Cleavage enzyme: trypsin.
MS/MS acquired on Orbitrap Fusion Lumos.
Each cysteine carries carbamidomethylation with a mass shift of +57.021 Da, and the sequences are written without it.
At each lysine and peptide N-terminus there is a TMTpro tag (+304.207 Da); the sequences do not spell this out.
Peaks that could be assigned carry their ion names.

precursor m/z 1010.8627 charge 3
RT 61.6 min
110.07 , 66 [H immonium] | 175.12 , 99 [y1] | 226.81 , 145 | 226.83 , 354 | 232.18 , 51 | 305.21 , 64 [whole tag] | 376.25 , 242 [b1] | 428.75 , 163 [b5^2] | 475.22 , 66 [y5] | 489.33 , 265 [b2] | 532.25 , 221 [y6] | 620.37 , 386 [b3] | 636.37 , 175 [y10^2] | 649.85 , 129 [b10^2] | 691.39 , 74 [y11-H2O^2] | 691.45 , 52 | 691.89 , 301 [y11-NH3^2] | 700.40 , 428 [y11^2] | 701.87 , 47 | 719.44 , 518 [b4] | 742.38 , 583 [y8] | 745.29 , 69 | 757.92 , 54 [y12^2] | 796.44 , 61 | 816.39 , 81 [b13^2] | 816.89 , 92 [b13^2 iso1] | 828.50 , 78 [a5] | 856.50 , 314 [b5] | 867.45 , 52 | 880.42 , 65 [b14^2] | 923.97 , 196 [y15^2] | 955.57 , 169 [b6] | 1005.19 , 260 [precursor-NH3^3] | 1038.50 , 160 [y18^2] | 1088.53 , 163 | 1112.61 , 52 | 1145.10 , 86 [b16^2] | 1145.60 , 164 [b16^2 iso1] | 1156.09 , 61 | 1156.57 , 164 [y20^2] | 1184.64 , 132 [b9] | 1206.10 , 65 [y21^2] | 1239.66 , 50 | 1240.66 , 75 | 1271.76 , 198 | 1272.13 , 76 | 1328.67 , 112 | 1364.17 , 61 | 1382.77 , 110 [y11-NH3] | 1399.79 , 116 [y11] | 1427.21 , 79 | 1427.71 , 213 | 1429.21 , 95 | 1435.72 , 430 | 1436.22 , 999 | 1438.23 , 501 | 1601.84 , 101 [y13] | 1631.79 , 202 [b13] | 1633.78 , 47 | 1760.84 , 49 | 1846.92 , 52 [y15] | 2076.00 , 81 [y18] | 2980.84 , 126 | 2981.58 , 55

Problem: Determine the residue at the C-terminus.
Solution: Arginine, written R.

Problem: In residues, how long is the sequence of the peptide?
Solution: The peptide has 24 residues.

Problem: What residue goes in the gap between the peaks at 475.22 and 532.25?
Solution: The observed gap, 57.03, agrees with the residue mass of glycine (G), 57.02.

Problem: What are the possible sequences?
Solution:
* ALMVHVGGDNMSDQPKPLGGGGER | almost certain

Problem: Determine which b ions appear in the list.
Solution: b1, b2, b3, b4, b5, b6, b9, b10, b13, b14 and b16.

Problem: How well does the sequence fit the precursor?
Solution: Calc. m/z 1010.8630, error -0.3 ppm.